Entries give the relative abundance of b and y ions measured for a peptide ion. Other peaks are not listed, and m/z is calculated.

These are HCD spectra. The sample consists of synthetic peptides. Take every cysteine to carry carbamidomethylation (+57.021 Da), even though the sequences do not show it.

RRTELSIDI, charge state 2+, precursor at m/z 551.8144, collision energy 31
132.102; 4% [y1]
247.129; 9% [y2]
272.154; 10% [b4^2]
328.696; 2% [b5^2]
372.212; 11% [b6^2]
428.754; 9% [b7^2]
486.267; 100% [b8^2]
543.300; 9% [b4]
856.500; 2% [b7]

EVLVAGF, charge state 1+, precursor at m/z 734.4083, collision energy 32
166.086; 12% [y1]
223.108; 23% [y2]
229.118; 85% [b2]
294.145; 9% [y3]
342.202; 100% [b3]
393.213; 8% [y4]
441.271; 18% [b4]
506.297; 15% [y5]

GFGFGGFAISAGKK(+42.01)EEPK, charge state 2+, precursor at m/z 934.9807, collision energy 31
147.113; 5% [y1]
205.097; 14% [b2]
244.166; 49% [y2]
262.119; 31% [b3]
373.208; 5% [y3]
409.187; 2% [b4]
466.208; 6% [b5]
502.251; 8% [y4]
508.275; 5% [y9^2]
523.230; 3% [b6]
564.817; 2% [y10^2]
600.335; 2% [y11^2]
670.298; 3% [b7]
672.356; 17% [y5]
673.869; 6% [y12^2]
702.380; 13% [y13^2]
730.891; 16% [y14^2]
741.336; 8% [b8]
800.451; 8% [y6]
804.425; 14% [y15^2]
832.936; 25% [y16^2]
854.420; 6% [b9]
857.473; 31% [y7]
906.470; 2% [y17^2]
928.510; 28% [y8]
941.452; 2% [b10]
1015.542; 100% [y9]
1128.626; 46% [y10]
1199.663; 55% [y11]
1346.731; 16% [y12]
1367.711; 3% [b14]
1403.753; 16% [y13]
1460.774; 31% [y14]
1625.796; 14% [b16]
1664.864; 2% [y16]

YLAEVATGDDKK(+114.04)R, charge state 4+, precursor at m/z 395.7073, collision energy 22
175.119; 2% [y1]
273.180; 6% [y3^2]
277.155; 10% [b2]
311.830; 6% [y7^3]
330.693; 3% [y4^2]
335.509; 3% [y8^3]
348.192; 6% [b3]
388.206; 4% [y5^2]
416.717; 29% [y6^2]
467.241; 100% [y7^2]
477.234; 20% [b4]
502.760; 38% [y8^2]
545.352; 2% [y3]
552.294; 5% [y9^2]
576.303; 12% [b5]
616.815; 1% [y10^2]
647.340; 2% [b6]
652.334; 1% [y11^2]
660.379; 1% [y4]
775.406; 2% [y5]
832.427; 2% [y6]